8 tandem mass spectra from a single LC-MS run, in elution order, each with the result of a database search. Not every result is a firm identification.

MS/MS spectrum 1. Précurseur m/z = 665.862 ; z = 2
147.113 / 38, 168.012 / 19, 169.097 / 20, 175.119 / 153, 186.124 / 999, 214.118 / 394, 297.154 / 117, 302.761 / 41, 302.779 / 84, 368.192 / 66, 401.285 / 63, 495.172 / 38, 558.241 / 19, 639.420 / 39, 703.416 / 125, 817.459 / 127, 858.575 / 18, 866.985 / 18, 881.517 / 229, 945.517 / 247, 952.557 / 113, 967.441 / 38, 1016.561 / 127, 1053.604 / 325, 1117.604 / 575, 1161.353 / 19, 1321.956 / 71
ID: NVTAGANPM(+15.99)ALKK
Confidence: 99%
Close rivals: none
Chemical formula: C56H99N17O18S | Monoisotopic mass: 1329.7075 Da | Intensity explained: 85% | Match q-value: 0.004
Ions assigned:
147.113 / 38 y1, 168.012 / 19 ?, 169.097 / 20 ?, 175.119 / 153 ?, 186.124 / 999 a2, 214.118 / 394 b2, 297.154 / 117 b3-H2O, 302.761 / 41 ?, 302.779 / 84 ?, 368.192 / 66 b4-H2O, 401.285 / 63 ?, 495.172 / 38 ?, 558.241 / 19 ?, 639.420 / 39 y6-CH4SO, 703.416 / 125 y6, 817.459 / 127 y7, 858.575 / 18 ?, 866.985 / 18 ?, 881.517 / 229 y9-CH4SO, 945.517 / 247 y9, 952.557 / 113 y10-CH4SO, 967.441 / 38 ?, 1016.561 / 127 y10, 1053.604 / 325 y11-CH4SO, 1117.604 / 575 y11, 1161.353 / 19 ?, 1321.956 / 71 ?

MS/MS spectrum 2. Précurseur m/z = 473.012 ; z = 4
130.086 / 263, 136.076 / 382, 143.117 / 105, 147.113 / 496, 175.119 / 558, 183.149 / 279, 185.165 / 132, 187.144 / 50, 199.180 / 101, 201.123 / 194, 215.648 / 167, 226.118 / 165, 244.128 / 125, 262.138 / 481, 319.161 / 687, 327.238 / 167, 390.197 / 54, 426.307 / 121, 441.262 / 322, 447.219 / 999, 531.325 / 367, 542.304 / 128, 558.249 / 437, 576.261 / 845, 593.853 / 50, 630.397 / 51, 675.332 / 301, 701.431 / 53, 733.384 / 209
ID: KVVVTKDETTIVEGAGDK
Confidence: 50%
Close rivals: KVVVTKDETTLVEGAGDK - 50%
Ions assigned, taking the likeliest candidate:
130.086 / 263 y1-NH3, 136.076 / 382 ?, 143.117 / 105 ?, 147.113 / 496 y1, 175.119 / 558 ?, 183.149 / 279 ?, 185.165 / 132 ?, 187.144 / 50 ?, 199.180 / 101 ?, 201.123 / 194 int. VT, 215.648 / 167 ?, 226.118 / 165 ?, 244.128 / 125 y2-H2O, 262.138 / 481 y2, 319.161 / 687 y3, 327.238 / 167 b3, 390.197 / 54 y4, 426.307 / 121 b4, 441.262 / 322 b8-H2O(2+), 447.219 / 999 y5, 531.325 / 367 ?, 542.304 / 128 b10-H2O(2+), 558.249 / 437 y6-H2O, 576.261 / 845 y6, 593.853 / 50 ?, 630.397 / 51 ?, 675.332 / 301 y7, 701.431 / 53 ?, 733.384 / 209 ?

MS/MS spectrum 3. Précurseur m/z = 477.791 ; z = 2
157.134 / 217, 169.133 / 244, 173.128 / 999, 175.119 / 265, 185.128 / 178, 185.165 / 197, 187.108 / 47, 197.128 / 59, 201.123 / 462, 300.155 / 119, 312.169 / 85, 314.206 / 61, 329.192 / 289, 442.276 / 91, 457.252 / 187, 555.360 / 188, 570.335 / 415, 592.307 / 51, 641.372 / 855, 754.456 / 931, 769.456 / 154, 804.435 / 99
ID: SLLALQGPR
Confidence: 99%
Close rivals: none
Chemical formula: C42H75N13O12 | Monoisotopic mass: 953.5658 Da | Intensity explained: 80% | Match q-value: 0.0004
Ions assigned:
157.134 / 217 int. LA-CO, 169.133 / 244 ?, 173.128 / 999 a2, 175.119 / 265 y1, 185.128 / 178 int. LA, 185.165 / 197 ?, 187.108 / 47 ?, 197.128 / 59 ?, 201.123 / 462 b2, 300.155 / 119 ?, 312.169 / 85 y3-NH3, 314.206 / 61 b3, 329.192 / 289 y3, 442.276 / 91 ?, 457.252 / 187 y4, 555.360 / 188 ?, 570.335 / 415 y5, 592.307 / 51 ?, 641.372 / 855 y6, 754.456 / 931 y7, 769.456 / 154 ?, 804.435 / 99 ?

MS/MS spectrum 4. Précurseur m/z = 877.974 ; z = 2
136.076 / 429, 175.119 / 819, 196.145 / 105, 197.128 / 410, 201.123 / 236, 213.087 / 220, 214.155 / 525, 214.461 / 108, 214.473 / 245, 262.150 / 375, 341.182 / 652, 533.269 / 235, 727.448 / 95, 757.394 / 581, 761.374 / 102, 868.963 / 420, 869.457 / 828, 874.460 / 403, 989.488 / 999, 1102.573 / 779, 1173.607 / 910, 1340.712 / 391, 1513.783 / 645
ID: QLPDKAIDLIDEAASR
Confidence: 99%
Close rivals: none
Chemical formula: C75H127N21O27 | Monoisotopic mass: 1753.9210 Da | Intensity explained: 81% | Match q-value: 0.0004
Ions assigned:
136.076 / 429 ?, 175.119 / 819 y1, 196.145 / 105 ?, 197.128 / 410 ?, 201.123 / 236 ?, 213.087 / 220 int. PD, 214.155 / 525 a2, 214.461 / 108 ?, 214.473 / 245 ?, 262.150 / 375 y2, 341.182 / 652 int. PDK, 533.269 / 235 y5, 727.448 / 95 ?, 757.394 / 581 y14(2+), 761.374 / 102 y7, 868.963 / 420 prec-H2O(2+), 869.457 / 828 prec-NH3(2+), 874.460 / 403 y8, 989.488 / 999 y9, 1102.573 / 779 y10, 1173.607 / 910 y11, 1340.712 / 391 ?, 1513.783 / 645 y14

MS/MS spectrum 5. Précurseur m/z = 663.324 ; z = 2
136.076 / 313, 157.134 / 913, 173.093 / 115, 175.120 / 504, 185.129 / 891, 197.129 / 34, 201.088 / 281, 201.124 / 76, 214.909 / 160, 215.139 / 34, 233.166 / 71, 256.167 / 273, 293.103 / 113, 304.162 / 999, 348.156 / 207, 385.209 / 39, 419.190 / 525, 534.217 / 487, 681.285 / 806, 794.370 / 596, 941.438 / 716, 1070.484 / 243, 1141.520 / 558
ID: ALAEFLFDDER
Confidence: 99%
Close rivals: none
Chemical formula: C60H88N14O20 | Monoisotopic mass: 1324.6299 Da | Intensity explained: 91% | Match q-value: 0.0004
Ions assigned:
136.076 / 313 ?, 157.134 / 913 a2, 173.093 / 115 int. AE-CO, 175.120 / 504 y1, 185.129 / 891 b2, 197.129 / 34 ?, 201.088 / 281 int. AE, 201.124 / 76 ?, 214.909 / 160 ?, 215.139 / 34 ?, 233.166 / 71 ?, 256.167 / 273 b3, 293.103 / 113 ?, 304.162 / 999 y2, 348.156 / 207 int. AEF, 385.209 / 39 b4, 419.190 / 525 y3, 534.217 / 487 y4, 681.285 / 806 y5, 794.370 / 596 y6, 941.438 / 716 y7, 1070.484 / 243 y8, 1141.520 / 558 y9

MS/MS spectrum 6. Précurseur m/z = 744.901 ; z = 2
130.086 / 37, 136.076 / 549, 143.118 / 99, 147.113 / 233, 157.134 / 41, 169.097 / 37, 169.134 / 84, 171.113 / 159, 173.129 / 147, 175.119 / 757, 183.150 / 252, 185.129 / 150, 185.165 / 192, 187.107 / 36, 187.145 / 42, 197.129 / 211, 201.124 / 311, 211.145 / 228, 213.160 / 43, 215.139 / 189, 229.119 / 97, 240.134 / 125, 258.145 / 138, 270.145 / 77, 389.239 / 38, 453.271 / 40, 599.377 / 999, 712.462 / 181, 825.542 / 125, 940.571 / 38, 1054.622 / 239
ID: ISSM(+15.99)NDLLPLLEK
Confidence: 99%
Close rivals: none
Chemical formula: C65H113N15O22S | Monoisotopic mass: 1487.7905 Da | Intensity explained: 54% | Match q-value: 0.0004
Ions assigned:
130.086 / 37 y1-NH3, 136.076 / 549 ?, 143.118 / 99 ?, 147.113 / 233 y1, 157.134 / 41 ?, 169.097 / 37 ?, 169.134 / 84 ?, 171.113 / 159 ?, 173.129 / 147 a2, 175.119 / 757 ?, 183.150 / 252 int. LP-CO, 185.129 / 150 ?, 185.165 / 192 ?, 187.107 / 36 ?, 187.145 / 42 ?, 197.129 / 211 ?, 201.124 / 311 b2, 211.145 / 228 int. LP, 213.160 / 43 ?, 215.139 / 189 ?, 229.119 / 97 int. DL, 240.134 / 125 ?, 258.145 / 138 y2-H2O, 270.145 / 77 b3-H2O, 389.239 / 38 y3, 453.271 / 40 int. PLLE, 599.377 / 999 y5, 712.462 / 181 y6, 825.542 / 125 y7, 940.571 / 38 y8, 1054.622 / 239 y9

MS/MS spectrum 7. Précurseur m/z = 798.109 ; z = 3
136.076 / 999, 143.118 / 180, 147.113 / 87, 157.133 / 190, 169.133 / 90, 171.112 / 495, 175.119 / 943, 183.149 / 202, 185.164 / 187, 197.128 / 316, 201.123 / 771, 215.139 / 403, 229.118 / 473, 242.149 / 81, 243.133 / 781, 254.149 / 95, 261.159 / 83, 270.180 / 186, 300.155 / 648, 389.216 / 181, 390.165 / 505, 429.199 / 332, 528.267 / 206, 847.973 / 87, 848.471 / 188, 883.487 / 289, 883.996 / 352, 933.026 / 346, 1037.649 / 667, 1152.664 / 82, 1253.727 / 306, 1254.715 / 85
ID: ADLEVVAVNDLTDNKTLAHLLK
Confidence: 45%
Close rivals: ADIEVVAVNDLTDNKTLAHLLK - 45%
Ions assigned, taking the likeliest candidate:
136.076 / 999 ?, 143.118 / 180 ?, 147.113 / 87 y1, 157.133 / 190 ?, 169.133 / 90 ?, 171.112 / 495 ?, 175.119 / 943 ?, 183.149 / 202 ?, 185.164 / 187 ?, 197.128 / 316 ?, 201.123 / 771 ?, 215.139 / 403 ?, 229.118 / 473 ?, 242.149 / 81 ?, 243.133 / 781 ?, 254.149 / 95 ?, 261.159 / 83 ?, 270.180 / 186 int. VVA, 300.155 / 648 b3, 389.216 / 181 ?, 390.165 / 505 ?, 429.199 / 332 b4, 528.267 / 206 b5, 847.973 / 87 y15(2+), 848.471 / 188 ?, 883.487 / 289 y16(2+), 883.996 / 352 y16(2+) isotope, 933.026 / 346 y17(2+), 1037.649 / 667 y9, 1152.664 / 82 y10, 1253.727 / 306 y11, 1254.715 / 85 ?

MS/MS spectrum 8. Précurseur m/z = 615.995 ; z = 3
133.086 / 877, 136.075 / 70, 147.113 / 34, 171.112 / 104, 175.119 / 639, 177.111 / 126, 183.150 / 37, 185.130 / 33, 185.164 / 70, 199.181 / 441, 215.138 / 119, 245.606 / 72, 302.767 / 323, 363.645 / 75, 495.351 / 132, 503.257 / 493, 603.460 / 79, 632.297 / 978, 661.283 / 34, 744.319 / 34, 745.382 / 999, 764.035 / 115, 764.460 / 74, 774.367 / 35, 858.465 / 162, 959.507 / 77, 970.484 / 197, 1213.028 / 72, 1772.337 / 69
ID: ILDM(+15.99)GDLLTLIEQAER
Confidence: 99%
Close rivals: none
Chemical formula: C79H136N20O28S | Monoisotopic mass: 1844.9554 Da | Intensity explained: 64% | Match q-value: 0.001
Ions assigned:
133.086 / 877 ?, 136.075 / 70 ?, 147.113 / 34 ?, 171.112 / 104 ?, 175.119 / 639 y1, 177.111 / 126 ?, 183.150 / 37 ?, 185.130 / 33 ?, 185.164 / 70 ?, 199.181 / 441 a2, 215.138 / 119 int. LT, 245.606 / 72 ?, 302.767 / 323 ?, 363.645 / 75 ?, 495.351 / 132 ?, 503.257 / 493 y4, 603.460 / 79 ?, 632.297 / 978 y5, 661.283 / 34 b6, 744.319 / 34 ?, 745.382 / 999 y6, 764.035 / 115 ?, 764.460 / 74 ?, 774.367 / 35 b7, 858.465 / 162 y7, 959.507 / 77 y8, 970.484 / 197 b9-H2O, 1213.028 / 72 ?, 1772.337 / 69 ?

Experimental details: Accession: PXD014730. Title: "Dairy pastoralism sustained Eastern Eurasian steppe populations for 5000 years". Sample conditions: organism: Homo sapiens (ancient); material: dental calculus; extract: demineralized, SP3 protein extraction. The digesting enzyme was trypsin. MS used: Q Exactive.